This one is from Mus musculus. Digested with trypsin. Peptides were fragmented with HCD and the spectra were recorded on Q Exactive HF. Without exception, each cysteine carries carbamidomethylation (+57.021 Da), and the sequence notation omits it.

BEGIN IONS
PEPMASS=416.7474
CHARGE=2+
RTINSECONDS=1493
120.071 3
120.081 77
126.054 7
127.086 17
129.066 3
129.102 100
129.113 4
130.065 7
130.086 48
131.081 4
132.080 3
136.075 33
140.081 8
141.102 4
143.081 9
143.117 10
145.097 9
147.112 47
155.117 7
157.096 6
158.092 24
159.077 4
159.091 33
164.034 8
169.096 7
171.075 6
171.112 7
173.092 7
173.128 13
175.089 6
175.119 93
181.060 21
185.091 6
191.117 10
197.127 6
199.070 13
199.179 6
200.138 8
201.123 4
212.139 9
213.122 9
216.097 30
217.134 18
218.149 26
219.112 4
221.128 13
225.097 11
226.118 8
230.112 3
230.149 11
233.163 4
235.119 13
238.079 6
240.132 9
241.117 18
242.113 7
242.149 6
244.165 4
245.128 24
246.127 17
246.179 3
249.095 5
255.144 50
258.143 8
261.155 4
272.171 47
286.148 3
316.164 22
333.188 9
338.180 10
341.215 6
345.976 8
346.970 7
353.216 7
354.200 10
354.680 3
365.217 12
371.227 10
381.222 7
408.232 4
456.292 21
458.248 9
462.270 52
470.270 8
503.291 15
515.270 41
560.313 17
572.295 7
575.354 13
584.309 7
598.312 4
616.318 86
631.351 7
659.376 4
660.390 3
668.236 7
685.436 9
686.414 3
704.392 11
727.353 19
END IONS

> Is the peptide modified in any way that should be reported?
No, there is none to report.

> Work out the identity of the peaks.
147.11 is y1; 218.15 is y2; 365.22 is y3; 462.27 is y4; 575.35 is y5; 704.39 is y6; 258.14 is b2; 371.23 is b3; 129.10 is y1-H2O; 130.09 is y1-NH3; 200.14 is y2-H2O; 201.12 is y2-NH3; 240.13 is b2-H2O; 241.12 is b2-NH3; 353.22 is b3-H2O; 354.20 is b3-NH3; 230.15 is a2; 408.23 is parent-NH3++; 316.16 is PFA internal; 120.08 is F immonium

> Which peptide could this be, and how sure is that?
KEIPFAK - 99%

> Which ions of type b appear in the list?
b2 and b3.

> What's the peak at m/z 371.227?
m/z 371.227 corresponds to b3, i.e. the first 3 residues (KEI), charge 1+.

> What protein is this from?
DNA replication licensing factor MCM6 (Mcm6, P97311), residues 102 to 108.

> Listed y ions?
y1, y2, y3, y4, y5 and y6.